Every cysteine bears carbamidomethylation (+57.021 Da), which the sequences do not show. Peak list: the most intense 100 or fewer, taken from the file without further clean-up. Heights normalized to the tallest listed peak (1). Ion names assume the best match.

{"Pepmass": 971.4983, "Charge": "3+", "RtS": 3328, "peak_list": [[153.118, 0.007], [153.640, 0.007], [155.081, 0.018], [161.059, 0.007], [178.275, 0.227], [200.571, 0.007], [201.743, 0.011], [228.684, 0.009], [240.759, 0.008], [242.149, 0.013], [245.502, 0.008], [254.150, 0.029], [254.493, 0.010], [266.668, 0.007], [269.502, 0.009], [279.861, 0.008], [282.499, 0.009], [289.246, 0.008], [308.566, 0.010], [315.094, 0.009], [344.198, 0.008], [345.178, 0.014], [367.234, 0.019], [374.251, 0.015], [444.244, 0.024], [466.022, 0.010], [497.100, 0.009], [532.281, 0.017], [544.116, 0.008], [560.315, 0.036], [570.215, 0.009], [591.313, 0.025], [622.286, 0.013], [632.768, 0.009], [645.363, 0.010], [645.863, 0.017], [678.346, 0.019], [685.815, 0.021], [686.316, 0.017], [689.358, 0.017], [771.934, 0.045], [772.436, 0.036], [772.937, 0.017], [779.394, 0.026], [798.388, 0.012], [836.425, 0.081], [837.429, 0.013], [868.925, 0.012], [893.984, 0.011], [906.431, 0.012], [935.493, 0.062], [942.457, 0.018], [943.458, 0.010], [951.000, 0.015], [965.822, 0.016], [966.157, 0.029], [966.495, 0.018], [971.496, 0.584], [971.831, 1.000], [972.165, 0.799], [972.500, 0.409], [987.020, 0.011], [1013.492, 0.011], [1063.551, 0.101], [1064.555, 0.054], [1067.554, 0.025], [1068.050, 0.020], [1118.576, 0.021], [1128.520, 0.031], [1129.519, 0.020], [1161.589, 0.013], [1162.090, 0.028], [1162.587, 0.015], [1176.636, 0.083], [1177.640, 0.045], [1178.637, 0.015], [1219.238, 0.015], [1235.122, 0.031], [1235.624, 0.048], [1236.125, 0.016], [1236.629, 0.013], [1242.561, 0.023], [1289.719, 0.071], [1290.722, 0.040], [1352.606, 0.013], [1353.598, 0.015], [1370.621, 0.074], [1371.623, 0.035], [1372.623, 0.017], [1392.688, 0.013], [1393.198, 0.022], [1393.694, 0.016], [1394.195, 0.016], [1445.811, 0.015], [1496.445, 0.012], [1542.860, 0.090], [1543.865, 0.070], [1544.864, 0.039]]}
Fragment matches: 374.251 = y3 +RAK | 560.315 = y5 +GE | 689.358 = y6 +E | 836.425 = y7 +F | 935.493 = y8 +V | 1063.551 = y9 +Q | 532.281 = y9 2+ | 1176.636 = y10 +I | 1289.719 = y11 +L | 645.363 = y11 2+ | 1445.811 = y13 +GV | 1542.860 = y14 +P | 771.934 = y14 2+ | 1067.554 = y19 2+ | 1161.589 = y21 2+ +ST | 1235.122 = y22 2+ +F | 1392.688 = y25 2+ +SEV | 345.178 = b3 +KSE | 444.244 = b4 +V | 591.313 = b5 +F | 678.346 = b6 +S | 779.394 = b7 +T | 942.457 = b8 +Y | 1013.492 = b9 +A | 1128.520 = b10 +D | 1242.561 = b11 +N | 1370.621 = b12 +Q | 685.815 = b12 2+ | 868.925 = b16 2+ | 1352.606 = b12-H2O | 1353.598 = b12-NH3 | 965.822 = precursor-NH3 3+ | 971.496 = precursor 3+ | 155.081 = internal PG | 242.149 = internal IQ | 254.150 = internal PGV | 367.234 = internal PGVL | 686.316 = b12 2+ isotope | 772.436 = y14 2+ isotope | 772.937 = y14 2+ 2nd isotope | 837.429 = y7 isotope | 943.458 = b8 isotope | 966.157 = precursor-NH3 3+ isotope | 966.495 = precursor-NH3 3+ 2nd isotope | 971.831 = precursor 3+ isotope | 972.165 = precursor 3+ 2nd isotope | 972.500 = precursor 3+ 3rd isotope | 1064.555 = y9 isotope | 1068.050 = y19 2+ isotope | 1129.519 = b10 isotope | 1162.090 = y21 2+ isotope | 1162.587 = y21 2+ 2nd isotope | 1177.640 = y10 isotope | 1178.637 = y10 2nd isotope | 1235.624 = y22 2+ isotope | 1236.125 = y22 2+ 2nd isotope | 1236.629 = y22 2+ 3rd isotope | 1290.722 = y11 isotope | 1371.623 = b12 isotope | 1372.623 = b12 2nd isotope | 1393.198 = y25 2+ isotope | 1393.694 = y25 2+ 2nd isotope | 1394.195 = y25 2+ 3rd isotope | 1543.865 = y14 isotope | 1544.864 = y14 2nd isotope
Peptide call: KSEVFSTYADNQPGVLIQVFEGERAK 0.99
Theoretical neutral mass: 2911.4716 Da; Mass error: +0.5 ppm; Explained intensity: 89%; Backbone bonds with an ion: 20 of 25; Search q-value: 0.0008; From protein: Heat shock protein SSA2 (SSA2, P10592); Residues the ladder does not order: S2-E3, G14-V15, G22-E23, R24-K26

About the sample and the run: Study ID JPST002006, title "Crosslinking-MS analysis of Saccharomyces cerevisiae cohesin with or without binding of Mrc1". Material from Saccharomyces cerevisiae was analysed. The sample: material: purified proteins (cohesin, Tof1-Csm3, Chl1); treatment: with Mrc1; extract: size exclusion chromatography crosslink enrichment; fraction: SEC fraction 7. The enzyme used for digestion was trypsin. Instrument for these spectra: Orbitrap Fusion Lumos.